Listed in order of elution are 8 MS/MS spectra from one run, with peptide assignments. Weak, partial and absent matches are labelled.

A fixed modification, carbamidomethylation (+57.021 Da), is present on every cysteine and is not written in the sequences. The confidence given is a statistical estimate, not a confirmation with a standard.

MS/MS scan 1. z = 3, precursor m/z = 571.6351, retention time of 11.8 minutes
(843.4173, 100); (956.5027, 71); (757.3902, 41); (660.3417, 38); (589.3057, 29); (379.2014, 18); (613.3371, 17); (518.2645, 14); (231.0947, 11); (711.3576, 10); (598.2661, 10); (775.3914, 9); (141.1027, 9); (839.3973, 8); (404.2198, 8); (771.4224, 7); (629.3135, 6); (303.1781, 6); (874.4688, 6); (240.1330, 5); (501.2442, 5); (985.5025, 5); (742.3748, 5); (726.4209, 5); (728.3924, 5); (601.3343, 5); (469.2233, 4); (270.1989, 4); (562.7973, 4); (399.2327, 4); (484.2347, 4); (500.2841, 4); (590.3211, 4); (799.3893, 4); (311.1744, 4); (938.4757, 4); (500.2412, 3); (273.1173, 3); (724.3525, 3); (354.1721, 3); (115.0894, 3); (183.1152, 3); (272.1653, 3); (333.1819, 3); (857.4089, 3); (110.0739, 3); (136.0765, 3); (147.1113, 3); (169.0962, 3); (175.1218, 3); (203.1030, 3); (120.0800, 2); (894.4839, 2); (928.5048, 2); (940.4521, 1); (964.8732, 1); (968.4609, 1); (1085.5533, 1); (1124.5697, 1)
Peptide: TEIREVDLPAANTGAR (high, 99%)
Modifications: none
Precursor error: -1.1 ppm
Measured neutral mass: 1711.883 Da
Order not fixed by the main ion series: T1-E2, I3-R4, G14-A15
Fragment annotation:
(843.4173, 100) = b7; (956.5027, 71) = b8; (757.3902, 41) = y8; (660.3417, 38) = y7; (589.3057, 29) = y6; (379.2014, 18) = y8++; (613.3371, 17) = n/a; (518.2645, 14) = y5; (231.0947, 11) = b2; (711.3576, 10) = b6-NH3; (598.2661, 10) = n/a; (775.3914, 9) = n/a; (141.1027, 9) = int PA-CO; (839.3973, 8) = n/a; (404.2198, 8) = y4; (771.4224, 7) = n/a; (629.3135, 6) = b5; (303.1781, 6) = y3; (874.4688, 6) = n/a; (240.1330, 5) = int PAA; (501.2442, 5) = y5-NH3; (985.5025, 5) = y10; (742.3748, 5) = n/a; (726.4209, 5) = n/a; (728.3924, 5) = b6; (601.3343, 5) = n/a; (469.2233, 4) = n/a; (270.1989, 4) = n/a; (562.7973, 4) = b10++; (399.2327, 4) = int EIR; (484.2347, 4) = n/a; (500.2841, 4) = b4; (590.3211, 4) = n/a; (799.3893, 4) = n/a; (311.1744, 4) = n/a; (938.4757, 4) = b8-H2O; (500.2412, 3) = int REVD; (273.1173, 3) = int NTG; (724.3525, 3) = n/a; (354.1721, 3) = n/a; (115.0894, 3) = n/a; (183.1152, 3) = n/a; (272.1653, 3) = n/a; (333.1819, 3) = n/a; (857.4089, 3) = n/a; (110.0739, 3) = n/a; (136.0765, 3) = n/a; (147.1113, 3) = n/a; (169.0962, 3) = int PA; (175.1218, 3) = y1; (203.1030, 3) = a2; (120.0800, 2) = n/a; (894.4839, 2) = n/a; (928.5048, 2) = a8; (940.4521, 1) = n/a; (964.8732, 1) = n/a; (968.4609, 1) = y10-NH3; (1085.5533, 1) = n/a; (1124.5697, 1) = n/a

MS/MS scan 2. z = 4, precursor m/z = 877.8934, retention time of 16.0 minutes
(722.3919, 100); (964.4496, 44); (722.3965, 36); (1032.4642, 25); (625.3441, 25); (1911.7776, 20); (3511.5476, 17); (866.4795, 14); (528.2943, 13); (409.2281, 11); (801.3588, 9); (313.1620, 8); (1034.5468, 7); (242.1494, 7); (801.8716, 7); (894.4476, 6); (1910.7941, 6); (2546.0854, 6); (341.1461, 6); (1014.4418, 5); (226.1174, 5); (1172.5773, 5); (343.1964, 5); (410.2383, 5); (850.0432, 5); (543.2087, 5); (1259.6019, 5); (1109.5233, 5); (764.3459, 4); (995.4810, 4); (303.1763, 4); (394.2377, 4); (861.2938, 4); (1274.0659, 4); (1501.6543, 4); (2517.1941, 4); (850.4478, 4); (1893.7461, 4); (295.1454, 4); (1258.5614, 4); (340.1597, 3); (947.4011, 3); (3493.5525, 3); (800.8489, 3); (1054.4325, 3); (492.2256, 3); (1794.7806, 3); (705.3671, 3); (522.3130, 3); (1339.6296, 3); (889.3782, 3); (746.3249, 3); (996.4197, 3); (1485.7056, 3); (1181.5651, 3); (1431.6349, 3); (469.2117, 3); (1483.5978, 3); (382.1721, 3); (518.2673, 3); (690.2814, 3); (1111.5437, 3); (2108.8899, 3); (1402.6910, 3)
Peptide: ASNSLKS[+79.9663]PVPAGNVDSM[+15.9949]TCSASAANTGDAEIPHR (low, 60%) / ASNS[+79.9663]LKSPVPAGNVDSM[+15.9949]TCSASAANTGDAEIPHR (very low, 15%) / AS[+79.9663]NSLKSPVPAGNVDSM[+15.9949]TCSASAANTGDAEIPHR (very low, 10%)
Measured neutral mass: 3507.544 Da
Fragment annotation under the best match:
(722.3919, 100) = n/a; (964.4496, 44) = b9; (722.3965, 36) = y6; (1032.4642, 25) = n/a; (625.3441, 25) = n/a; (1911.7776, 20) = n/a; (3511.5476, 17) = n/a; (866.4795, 14) = b9-H3PO4; (528.2943, 13) = n/a; (409.2281, 11) = y3; (801.3588, 9) = n/a; (313.1620, 8) = n/a; (1034.5468, 7) = b11-H3PO4; (242.1494, 7) = n/a; (801.8716, 7) = n/a; (894.4476, 6) = y8; (1910.7941, 6) = n/a; (2546.0854, 6) = n/a; (341.1461, 6) = n/a; (1014.4418, 5) = n/a; (226.1174, 5) = int PAG; (1172.5773, 5) = n/a; (343.1964, 5) = n/a; (410.2383, 5) = n/a; (850.0432, 5) = n/a; (543.2087, 5) = n/a; (1259.6019, 5) = n/a; (1109.5233, 5) = y10; (764.3459, 4) = n/a; (995.4810, 4) = y9; (303.1763, 4) = n/a; (394.2377, 4) = n/a; (861.2938, 4) = n/a; (1274.0659, 4) = n/a; (1501.6543, 4) = b31-H3PO4++; (2517.1941, 4) = n/a; (850.4478, 4) = n/a; (1893.7461, 4) = n/a; (295.1454, 4) = n/a; (1258.5614, 4) = n/a; (340.1597, 3) = int PAGN; (947.4011, 3) = n/a; (3493.5525, 3) = n/a; (800.8489, 3) = n/a; (1054.4325, 3) = n/a; (492.2256, 3) = n/a; (1794.7806, 3) = n/a; (705.3671, 3) = y6-NH3; (522.3130, 3) = y4; (1339.6296, 3) = n/a; (889.3782, 3) = n/a; (746.3249, 3) = n/a; (996.4197, 3) = y19++; (1485.7056, 3) = n/a; (1181.5651, 3) = n/a; (1431.6349, 3) = n/a; (469.2117, 3) = n/a; (1483.5978, 3) = n/a; (382.1721, 3) = n/a; (518.2673, 3) = n/a; (690.2814, 3) = n/a; (1111.5437, 3) = n/a; (2108.8899, 3) = n/a; (1402.6910, 3) = b14

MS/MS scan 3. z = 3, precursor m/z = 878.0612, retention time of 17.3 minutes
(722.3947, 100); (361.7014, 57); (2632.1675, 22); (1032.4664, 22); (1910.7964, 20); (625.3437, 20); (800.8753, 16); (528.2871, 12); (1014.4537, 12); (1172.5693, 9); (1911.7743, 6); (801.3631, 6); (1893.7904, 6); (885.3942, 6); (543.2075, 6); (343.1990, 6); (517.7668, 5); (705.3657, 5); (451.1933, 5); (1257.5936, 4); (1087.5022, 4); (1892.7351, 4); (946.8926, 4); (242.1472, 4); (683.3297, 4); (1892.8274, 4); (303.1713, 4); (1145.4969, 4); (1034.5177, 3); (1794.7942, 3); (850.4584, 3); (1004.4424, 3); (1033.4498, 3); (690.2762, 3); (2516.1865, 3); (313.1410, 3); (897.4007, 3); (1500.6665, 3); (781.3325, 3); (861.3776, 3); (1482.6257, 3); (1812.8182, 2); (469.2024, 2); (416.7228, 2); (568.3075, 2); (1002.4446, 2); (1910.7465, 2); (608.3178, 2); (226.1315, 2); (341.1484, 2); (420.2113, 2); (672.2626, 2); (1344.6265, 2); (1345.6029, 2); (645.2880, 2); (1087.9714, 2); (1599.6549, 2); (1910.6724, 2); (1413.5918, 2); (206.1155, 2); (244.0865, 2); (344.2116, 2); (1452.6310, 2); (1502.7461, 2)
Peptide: IQTPQDSDFPQSSS[+79.9663]PSQPPPQQR (medium, 65%) / IQTPQDSDFPQSS[+79.9663]SPSQPPPQQR (very low, 25%)
Measured neutral mass: 2631.162 Da
Fragment annotation under the best match:
(722.3947, 100) = y6; (361.7014, 57) = y6++; (2632.1675, 22) = precursor; (1032.4664, 22) = b9; (1910.7964, 20) = b17; (625.3437, 20) = y5; (800.8753, 16) = y14++; (528.2871, 12) = y4; (1014.4537, 12) = b9-H2O; (1172.5693, 9) = n/a; (1911.7743, 6) = n/a; (801.3631, 6) = n/a; (1893.7904, 6) = b17-NH3; (885.3942, 6) = b8; (543.2075, 6) = int PQDSD; (343.1990, 6) = b3; (517.7668, 5) = y9++; (705.3657, 5) = y6-NH3; (451.1933, 5) = n/a; (1257.5936, 4) = b11; (1087.5022, 4) = n/a; (1892.7351, 4) = b17-H2O; (946.8926, 4) = n/a; (242.1472, 4) = b2; (683.3297, 4) = b6; (1892.8274, 4) = n/a; (303.1713, 4) = n/a; (1145.4969, 4) = y20++; (1034.5177, 3) = y9; (1794.7942, 3) = n/a; (850.4584, 3) = y7; (1004.4424, 3) = n/a; (1033.4498, 3) = n/a; (690.2762, 3) = int PQDSDF; (2516.1865, 3) = n/a; (313.1410, 3) = n/a; (897.4007, 3) = n/a; (1500.6665, 3) = b14-H3PO4; (781.3325, 3) = n/a; (861.3776, 3) = n/a; (1482.6257, 3) = n/a; (1812.8182, 2) = b17-H3PO4; (469.2024, 2) = n/a; (416.7228, 2) = n/a; (568.3075, 2) = b5; (1002.4446, 2) = n/a; (1910.7465, 2) = n/a; (608.3178, 2) = y5-NH3; (226.1315, 2) = n/a; (341.1484, 2) = int PQD; (420.2113, 2) = n/a; (672.2626, 2) = n/a; (1344.6265, 2) = b12; (1345.6029, 2) = n/a; (645.2880, 2) = n/a; (1087.9714, 2) = y19-H2O++; (1599.6549, 2) = n/a; (1910.6724, 2) = n/a; (1413.5918, 2) = n/a; (206.1155, 2) = n/a; (244.0865, 2) = n/a; (344.2116, 2) = n/a; (1452.6310, 2) = n/a; (1502.7461, 2) = y14-H3PO4

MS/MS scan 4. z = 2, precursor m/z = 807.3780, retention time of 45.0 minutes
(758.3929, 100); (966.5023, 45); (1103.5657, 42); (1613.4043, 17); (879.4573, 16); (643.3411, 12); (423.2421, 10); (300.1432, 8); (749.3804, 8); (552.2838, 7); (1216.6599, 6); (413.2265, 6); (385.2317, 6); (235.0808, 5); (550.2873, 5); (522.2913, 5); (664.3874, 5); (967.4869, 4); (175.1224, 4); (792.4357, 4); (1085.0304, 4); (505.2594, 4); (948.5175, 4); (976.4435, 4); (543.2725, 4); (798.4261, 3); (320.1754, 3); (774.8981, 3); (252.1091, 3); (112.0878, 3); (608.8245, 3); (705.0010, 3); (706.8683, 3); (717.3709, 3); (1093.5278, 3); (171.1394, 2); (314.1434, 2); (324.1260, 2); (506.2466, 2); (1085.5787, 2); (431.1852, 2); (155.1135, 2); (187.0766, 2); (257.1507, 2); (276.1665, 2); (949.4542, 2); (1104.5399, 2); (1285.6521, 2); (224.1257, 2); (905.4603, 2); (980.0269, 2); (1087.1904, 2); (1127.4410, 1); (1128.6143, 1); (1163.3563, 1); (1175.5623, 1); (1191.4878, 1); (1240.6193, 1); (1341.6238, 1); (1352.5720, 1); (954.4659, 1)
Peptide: MVS[+79.9663]IHSSQQIFTR (high, 99%)
Modifications: phosphorylation on S3
Precursor error: -1.1 ppm
Measured neutral mass: 1612.741 Da
Order not fixed by the main ion series: M1-S3, Q9-I10
Fragment annotation:
(758.3929, 100) = precursor-H3PO4++; (966.5023, 45) = y8; (1103.5657, 42) = y9; (1613.4043, 17) = n/a; (879.4573, 16) = y7; (643.3411, 12) = y11-H3PO4++; (423.2421, 10) = y3; (300.1432, 8) = b3-H3PO4; (749.3804, 8) = n/a; (552.2838, 7) = y9++; (1216.6599, 6) = y10; (413.2265, 6) = b4-H3PO4; (385.2317, 6) = n/a; (235.0808, 5) = n/a; (550.2873, 5) = b5-H3PO4; (522.2913, 5) = n/a; (664.3874, 5) = y5; (967.4869, 4) = n/a; (175.1224, 4) = y1; (792.4357, 4) = y6; (1085.0304, 4) = n/a; (505.2594, 4) = n/a; (948.5175, 4) = n/a; (976.4435, 4) = n/a; (543.2725, 4) = y9-H2O++; (798.4261, 3) = n/a; (320.1754, 3) = n/a; (774.8981, 3) = n/a; (252.1091, 3) = n/a; (112.0878, 3) = imm(R-NH3); (608.8245, 3) = y10++; (705.0010, 3) = n/a; (706.8683, 3) = n/a; (717.3709, 3) = n/a; (1093.5278, 3) = b10-H3PO4; (171.1394, 2) = n/a; (314.1434, 2) = n/a; (324.1260, 2) = n/a; (506.2466, 2) = n/a; (1085.5787, 2) = n/a; (431.1852, 2) = n/a; (155.1135, 2) = n/a; (187.0766, 2) = n/a; (257.1507, 2) = n/a; (276.1665, 2) = y2; (949.4542, 2) = n/a; (1104.5399, 2) = n/a; (1285.6521, 2) = y11-H3PO4; (224.1257, 2) = n/a; (905.4603, 2) = n/a; (980.0269, 2) = n/a; (1087.1904, 2) = n/a; (1127.4410, 1) = n/a; (1128.6143, 1) = n/a; (1163.3563, 1) = n/a; (1175.5623, 1) = n/a; (1191.4878, 1) = n/a; (1240.6193, 1) = b11-H3PO4; (1341.6238, 1) = n/a; (1352.5720, 1) = n/a; (954.4659, 1) = n/a

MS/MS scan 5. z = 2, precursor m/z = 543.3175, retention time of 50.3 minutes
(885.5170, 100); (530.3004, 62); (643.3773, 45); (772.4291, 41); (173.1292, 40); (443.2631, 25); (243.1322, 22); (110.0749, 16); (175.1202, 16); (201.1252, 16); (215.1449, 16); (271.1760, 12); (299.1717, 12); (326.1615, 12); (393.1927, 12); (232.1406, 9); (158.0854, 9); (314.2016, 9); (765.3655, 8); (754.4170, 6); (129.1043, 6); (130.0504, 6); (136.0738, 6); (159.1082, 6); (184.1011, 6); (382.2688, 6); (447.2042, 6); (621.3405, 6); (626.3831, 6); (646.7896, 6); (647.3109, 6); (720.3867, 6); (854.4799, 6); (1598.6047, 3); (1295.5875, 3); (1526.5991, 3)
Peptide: TVLELGAGIGR (high, 99%)
Modifications: none
Precursor error: -3.3 ppm
Measured neutral mass: 1084.620 Da
Order not fixed by the main ion series: T1-V2, G6-I9
Fragment annotation:
(885.5170, 100) = y9; (530.3004, 62) = y6; (643.3773, 45) = y7; (772.4291, 41) = y8; (173.1292, 40) = a2; (443.2631, 25) = y9++; (243.1322, 22) = int LE; (110.0749, 16) = n/a; (175.1202, 16) = y1; (201.1252, 16) = b2; (215.1449, 16) = n/a; (271.1760, 12) = n/a; (299.1717, 12) = int LGAG; (326.1615, 12) = n/a; (393.1927, 12) = n/a; (232.1406, 9) = y2; (158.0854, 9) = n/a; (314.2016, 9) = b3; (765.3655, 8) = n/a; (754.4170, 6) = y8-H2O; (129.1043, 6) = n/a; (130.0504, 6) = n/a; (136.0738, 6) = n/a; (159.1082, 6) = n/a; (184.1011, 6) = n/a; (382.2688, 6) = n/a; (447.2042, 6) = n/a; (621.3405, 6) = n/a; (626.3831, 6) = n/a; (646.7896, 6) = n/a; (647.3109, 6) = n/a; (720.3867, 6) = n/a; (854.4799, 6) = n/a; (1598.6047, 3) = n/a; (1295.5875, 3) = n/a; (1526.5991, 3) = n/a

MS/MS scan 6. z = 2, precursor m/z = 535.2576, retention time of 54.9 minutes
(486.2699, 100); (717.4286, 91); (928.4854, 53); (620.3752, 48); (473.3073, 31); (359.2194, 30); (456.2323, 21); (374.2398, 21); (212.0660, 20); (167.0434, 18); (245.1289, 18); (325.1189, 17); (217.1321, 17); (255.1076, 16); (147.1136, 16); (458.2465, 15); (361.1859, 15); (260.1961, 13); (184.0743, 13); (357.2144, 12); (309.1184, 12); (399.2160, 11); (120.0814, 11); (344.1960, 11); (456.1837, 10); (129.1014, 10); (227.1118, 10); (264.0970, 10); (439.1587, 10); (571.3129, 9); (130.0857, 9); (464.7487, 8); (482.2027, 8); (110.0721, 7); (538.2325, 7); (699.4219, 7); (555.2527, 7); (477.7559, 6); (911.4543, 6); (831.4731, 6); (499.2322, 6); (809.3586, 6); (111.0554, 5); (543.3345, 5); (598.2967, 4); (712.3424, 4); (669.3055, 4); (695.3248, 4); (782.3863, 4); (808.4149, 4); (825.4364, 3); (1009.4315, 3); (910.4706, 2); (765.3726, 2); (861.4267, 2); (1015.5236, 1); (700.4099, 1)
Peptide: AS[+79.9663]NPFVNLK (high, 99%)
Modifications: phosphorylation on S2
Precursor error: +0.1 ppm
Measured neutral mass: 1068.501 Da
Order not fixed by the main ion series: A1-S2
Fragment annotation:
(486.2699, 100) = precursor-H3PO4++; (717.4286, 91) = y6; (928.4854, 53) = n/a; (620.3752, 48) = y5; (473.3073, 31) = y4; (359.2194, 30) = y6++; (456.2323, 21) = n/a; (374.2398, 21) = y3; (212.0660, 20) = n/a; (167.0434, 18) = n/a; (245.1289, 18) = int PF; (325.1189, 17) = n/a; (217.1321, 17) = int PF-CO; (255.1076, 16) = b3-H3PO4; (147.1136, 16) = y1; (458.2465, 15) = n/a; (361.1859, 15) = int FVN; (260.1961, 13) = y2; (184.0743, 13) = n/a; (357.2144, 12) = y3-NH3; (309.1184, 12) = n/a; (399.2160, 11) = n/a; (120.0814, 11) = imm(F); (344.1960, 11) = int PFV; (456.1837, 10) = n/a; (129.1014, 10) = y1-H2O; (227.1118, 10) = n/a; (264.0970, 10) = n/a; (439.1587, 10) = n/a; (571.3129, 9) = n/a; (130.0857, 9) = y1-NH3; (464.7487, 8) = n/a; (482.2027, 8) = n/a; (110.0721, 7) = n/a; (538.2325, 7) = n/a; (699.4219, 7) = n/a; (555.2527, 7) = n/a; (477.7559, 6) = n/a; (911.4543, 6) = n/a; (831.4731, 6) = y7; (499.2322, 6) = b5-H3PO4; (809.3586, 6) = n/a; (111.0554, 5) = n/a; (543.3345, 5) = n/a; (598.2967, 4) = b6-H3PO4; (712.3424, 4) = b7-H3PO4; (669.3055, 4) = n/a; (695.3248, 4) = n/a; (782.3863, 4) = n/a; (808.4149, 4) = n/a; (825.4364, 3) = n/a; (1009.4315, 3) = n/a; (910.4706, 2) = n/a; (765.3726, 2) = n/a; (861.4267, 2) = n/a; (1015.5236, 1) = n/a; (700.4099, 1) = y6-NH3

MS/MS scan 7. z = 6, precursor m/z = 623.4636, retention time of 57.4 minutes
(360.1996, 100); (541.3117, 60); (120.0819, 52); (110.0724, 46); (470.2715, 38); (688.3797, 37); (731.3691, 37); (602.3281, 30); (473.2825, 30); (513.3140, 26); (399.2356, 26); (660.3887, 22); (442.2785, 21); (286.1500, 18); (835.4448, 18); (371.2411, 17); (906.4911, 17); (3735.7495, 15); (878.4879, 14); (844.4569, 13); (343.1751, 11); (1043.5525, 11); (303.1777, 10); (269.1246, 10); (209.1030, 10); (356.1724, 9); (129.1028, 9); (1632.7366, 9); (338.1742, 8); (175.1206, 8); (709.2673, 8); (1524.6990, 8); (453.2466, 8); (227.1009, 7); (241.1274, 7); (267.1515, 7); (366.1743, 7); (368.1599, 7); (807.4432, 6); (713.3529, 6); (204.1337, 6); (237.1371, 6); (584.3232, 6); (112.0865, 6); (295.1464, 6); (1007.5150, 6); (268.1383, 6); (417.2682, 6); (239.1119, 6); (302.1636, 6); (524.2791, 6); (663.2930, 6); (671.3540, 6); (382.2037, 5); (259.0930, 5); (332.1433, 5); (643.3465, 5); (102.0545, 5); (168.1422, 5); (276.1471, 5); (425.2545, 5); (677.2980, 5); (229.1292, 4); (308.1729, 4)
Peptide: TTDDGKREIAAFFAHVTHETGHM[+15.9949]CYIEEIGGAR (fairly high, 90%)
Modifications: oxidation on M23
Precursor error: +4.6 ppm
Measured neutral mass: 3734.738 Da
Order not fixed by the main ion series: T1-C24, G31-A32
Fragment annotation:
(360.1996, 100) = y4; (541.3117, 60) = n/a; (120.0819, 52) = imm(F); (110.0724, 46) = imm(H); (470.2715, 38) = int REIA; (688.3797, 37) = n/a; (731.3691, 37) = y7; (602.3281, 30) = y6; (473.2825, 30) = y5; (513.3140, 26) = n/a; (399.2356, 26) = int REI; (660.3887, 22) = n/a; (442.2785, 21) = n/a; (286.1500, 18) = y3-NH3; (835.4448, 18) = n/a; (371.2411, 17) = n/a; (906.4911, 17) = n/a; (3735.7495, 15) = precursor; (878.4879, 14) = n/a; (844.4569, 13) = y8; (343.1751, 11) = y4-NH3; (1043.5525, 11) = n/a; (303.1777, 10) = y3; (269.1246, 10) = n/a; (209.1030, 10) = int AH; (356.1724, 9) = int FAH; (129.1028, 9) = n/a; (1632.7366, 9) = n/a; (338.1742, 8) = n/a; (175.1206, 8) = y1; (709.2673, 8) = n/a; (1524.6990, 8) = n/a; (453.2466, 8) = n/a; (227.1009, 7) = n/a; (241.1274, 7) = n/a; (267.1515, 7) = int FF-CO; (366.1743, 7) = n/a; (368.1599, 7) = int THE; (807.4432, 6) = n/a; (713.3529, 6) = y7-H2O; (204.1337, 6) = n/a; (237.1371, 6) = int HV; (584.3232, 6) = y6-H2O; (112.0865, 6) = imm(R-NH3); (295.1464, 6) = int FF; (1007.5150, 6) = y9; (268.1383, 6) = n/a; (417.2682, 6) = n/a; (239.1119, 6) = int TH; (302.1636, 6) = n/a; (524.2791, 6) = n/a; (663.2930, 6) = n/a; (671.3540, 6) = n/a; (382.2037, 5) = n/a; (259.0930, 5) = int EE; (332.1433, 5) = n/a; (643.3465, 5) = n/a; (102.0545, 5) = imm(E); (168.1422, 5) = n/a; (276.1471, 5) = n/a; (425.2545, 5) = n/a; (677.2980, 5) = n/a; (229.1292, 4) = y2-NH3; (308.1729, 4) = int AHV

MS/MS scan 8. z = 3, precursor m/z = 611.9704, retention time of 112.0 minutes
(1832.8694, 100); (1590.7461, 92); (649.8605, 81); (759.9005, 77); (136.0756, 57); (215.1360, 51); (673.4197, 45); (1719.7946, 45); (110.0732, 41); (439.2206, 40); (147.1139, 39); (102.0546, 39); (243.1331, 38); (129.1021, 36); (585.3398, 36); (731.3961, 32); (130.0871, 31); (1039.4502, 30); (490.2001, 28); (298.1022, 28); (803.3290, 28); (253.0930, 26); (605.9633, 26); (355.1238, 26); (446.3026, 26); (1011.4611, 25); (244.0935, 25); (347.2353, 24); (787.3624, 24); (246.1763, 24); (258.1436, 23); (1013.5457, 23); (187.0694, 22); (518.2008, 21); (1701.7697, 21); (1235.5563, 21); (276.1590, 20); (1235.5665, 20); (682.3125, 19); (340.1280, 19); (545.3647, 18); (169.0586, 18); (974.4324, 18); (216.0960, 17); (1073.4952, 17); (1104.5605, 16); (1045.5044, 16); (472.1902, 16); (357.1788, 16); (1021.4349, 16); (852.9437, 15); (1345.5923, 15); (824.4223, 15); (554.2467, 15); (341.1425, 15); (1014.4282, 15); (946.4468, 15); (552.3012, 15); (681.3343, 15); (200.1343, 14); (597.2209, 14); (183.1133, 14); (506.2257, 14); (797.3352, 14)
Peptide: EGEGYERPNEGAVVTVK (high, 99%)
Modifications: none
Precursor error: -0.6 ppm
Measured neutral mass: 1832.889 Da
Order not fixed by the main ion series: P8-E10, G11-A12
Fragment annotation:
(1832.8694, 100) = n/a; (1590.7461, 92) = n/a; (649.8605, 81) = y12++; (759.9005, 77) = y14++; (136.0756, 57) = imm(Y); (215.1360, 51) = y4-NH3++; (673.4197, 45) = y7; (1719.7946, 45) = n/a; (110.0732, 41) = n/a; (439.2206, 40) = n/a; (147.1139, 39) = y1; (102.0546, 39) = a1; (243.1331, 38) = n/a; (129.1021, 36) = y1-H2O; (585.3398, 36) = y11++; (731.3961, 32) = y13++; (130.0871, 31) = y1-NH3; (1039.4502, 30) = n/a; (490.2001, 28) = n/a; (298.1022, 28) = b3-H2O; (803.3290, 28) = b7-H2O; (253.0930, 26) = n/a; (605.9633, 26) = precursor-H2O+++; (355.1238, 26) = b4-H2O; (446.3026, 26) = y4; (1011.4611, 25) = n/a; (244.0935, 25) = int NE; (347.2353, 24) = y3; (787.3624, 24) = n/a; (246.1763, 24) = y2; (258.1436, 23) = n/a; (1013.5457, 23) = y10; (187.0694, 22) = b2; (518.2008, 21) = n/a; (1701.7697, 21) = n/a; (1235.5563, 21) = n/a; (276.1590, 20) = n/a; (1235.5665, 20) = n/a; (682.3125, 19) = n/a; (340.1280, 19) = n/a; (545.3647, 18) = y5; (169.0586, 18) = b2-H2O; (974.4324, 18) = n/a; (216.0960, 17) = n/a; (1073.4952, 17) = n/a; (1104.5605, 16) = n/a; (1045.5044, 16) = n/a; (472.1902, 16) = n/a; (357.1788, 16) = int EGAV; (1021.4349, 16) = n/a; (852.9437, 15) = y16++; (1345.5923, 15) = n/a; (824.4223, 15) = y15++; (554.2467, 15) = n/a; (341.1425, 15) = n/a; (1014.4282, 15) = b9-H2O; (946.4468, 15) = n/a; (552.3012, 15) = n/a; (681.3343, 15) = n/a; (200.1343, 14) = n/a; (597.2209, 14) = n/a; (183.1133, 14) = n/a; (506.2257, 14) = n/a; (797.3352, 14) = n/a

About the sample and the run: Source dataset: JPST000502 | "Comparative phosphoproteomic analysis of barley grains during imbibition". The study asks how after-ripening, which reduces grain dormancy, changes phosphosignaling in barley embryos during water imbibition. Freshly harvested and after-ripened half-grains were imbibed for 0, 1, 3 and 10 h, and the phosphoproteomes of the dissected embryos were compared. Conditions of this sample: organism: Hordeum vulgare; strain: Golden Promise; material: embryo; extract: phosphopeptide enrichment (HAMMOC, titania). The digesting enzyme was trypsin. Recorded on TripleTOF 5600.